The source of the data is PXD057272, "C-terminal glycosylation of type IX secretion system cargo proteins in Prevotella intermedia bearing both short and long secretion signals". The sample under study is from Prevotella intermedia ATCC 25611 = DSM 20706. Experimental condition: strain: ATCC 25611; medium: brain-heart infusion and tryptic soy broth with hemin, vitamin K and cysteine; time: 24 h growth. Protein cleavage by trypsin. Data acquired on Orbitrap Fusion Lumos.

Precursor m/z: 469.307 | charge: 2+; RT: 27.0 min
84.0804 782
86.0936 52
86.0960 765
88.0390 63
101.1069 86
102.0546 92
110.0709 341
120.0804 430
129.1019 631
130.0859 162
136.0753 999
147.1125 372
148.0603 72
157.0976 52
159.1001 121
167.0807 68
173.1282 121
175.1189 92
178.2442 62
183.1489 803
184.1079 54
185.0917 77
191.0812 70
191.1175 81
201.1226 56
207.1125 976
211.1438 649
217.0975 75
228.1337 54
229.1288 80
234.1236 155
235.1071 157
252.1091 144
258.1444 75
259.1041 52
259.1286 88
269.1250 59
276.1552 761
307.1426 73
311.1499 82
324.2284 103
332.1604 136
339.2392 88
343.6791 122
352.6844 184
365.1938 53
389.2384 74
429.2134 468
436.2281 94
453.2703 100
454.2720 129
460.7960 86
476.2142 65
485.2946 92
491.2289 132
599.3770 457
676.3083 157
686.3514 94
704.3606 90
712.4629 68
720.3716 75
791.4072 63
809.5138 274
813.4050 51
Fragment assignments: 147.1125 is y1+ | 276.1552 is y2+ | 389.2384 is y3+ | 599.3770 is y5+ | 712.4629 is y6+ | 809.5138 is y7+ | 339.2392 is b3+ | 129.1019 is y1-H2O+ | 130.0859 is y1-NH3+ | 258.1444 is y2-H2O+ | 259.1286 is y2-NH3+ | 485.2946 is y4-NH3+ | 101.1069 is a1+ | 460.7960 is p-NH3++ | 324.2284 is int(LPI) | 453.2703 is int(PILE) | 84.0804 is imm(K-NH3) | 86.0960 is imm(L/I) | 102.0546 is imm(E)
Likeliest peptide: KPLPILEK
Match confidence: firm, 99%
Other candidates: none
Modified residues: none
Molecular formula: C45H80N10O11
Explained intensity: 39%
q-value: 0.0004